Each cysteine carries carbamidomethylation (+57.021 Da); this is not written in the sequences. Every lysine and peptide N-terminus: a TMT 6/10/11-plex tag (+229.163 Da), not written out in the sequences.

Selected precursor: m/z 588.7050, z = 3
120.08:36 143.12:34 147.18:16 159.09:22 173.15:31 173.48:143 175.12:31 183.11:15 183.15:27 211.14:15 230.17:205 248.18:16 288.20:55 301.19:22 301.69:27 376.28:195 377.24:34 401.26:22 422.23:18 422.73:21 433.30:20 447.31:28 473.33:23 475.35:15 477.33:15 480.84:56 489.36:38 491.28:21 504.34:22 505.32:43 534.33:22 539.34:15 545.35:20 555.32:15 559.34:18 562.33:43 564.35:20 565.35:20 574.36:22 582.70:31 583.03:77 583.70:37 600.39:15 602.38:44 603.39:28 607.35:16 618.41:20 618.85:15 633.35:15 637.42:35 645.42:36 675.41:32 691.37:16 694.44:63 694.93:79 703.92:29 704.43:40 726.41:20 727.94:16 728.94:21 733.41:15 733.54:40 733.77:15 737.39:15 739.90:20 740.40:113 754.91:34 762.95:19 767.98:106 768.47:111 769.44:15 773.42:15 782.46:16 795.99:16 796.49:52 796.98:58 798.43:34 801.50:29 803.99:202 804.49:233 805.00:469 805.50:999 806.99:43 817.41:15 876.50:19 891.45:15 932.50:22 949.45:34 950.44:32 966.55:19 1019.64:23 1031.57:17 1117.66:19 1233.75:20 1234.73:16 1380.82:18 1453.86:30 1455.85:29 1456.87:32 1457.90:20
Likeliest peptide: FNALEQVKK 99%
Elemental formula: C73[13C]12H141N16[15N]3O20; Calculated mass: 1763.0914 Da; Precursor mass error: +1.0 ppm; Matched intensity: 20%; Backbone bonds with an ion: 8 of 8; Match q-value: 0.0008; Organism: Chlamydomonas reinhardtii; Residues the ladder does not order: none
What each peak is: immonium F at 120.08, whole tag at 230.17, y1 at 376.28, b1 at 377.24, y4²⁺ at 480.84, b2 at 491.28, a3 at 534.33, y5²⁺ at 545.35, b3 at 562.33, precursor-H2O³⁺ at 582.70, precursor-NH3³⁺ at 583.03, y7²⁺ at 637.42, b4 at 675.41, y8²⁺ at 694.44, b8²⁺ at 694.93, y2 at 733.54, b6 at 932.50, b7 at 1031.57

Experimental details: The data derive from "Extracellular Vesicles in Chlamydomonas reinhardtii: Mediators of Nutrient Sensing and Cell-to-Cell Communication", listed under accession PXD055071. Origin (species): Chlamydomonas reinhardtii. Experimental condition: material: extracellular vesicles from culture medium. The protease used was trypsin. Instrument used: Orbitrap Fusion. Fragmentation used: HCD.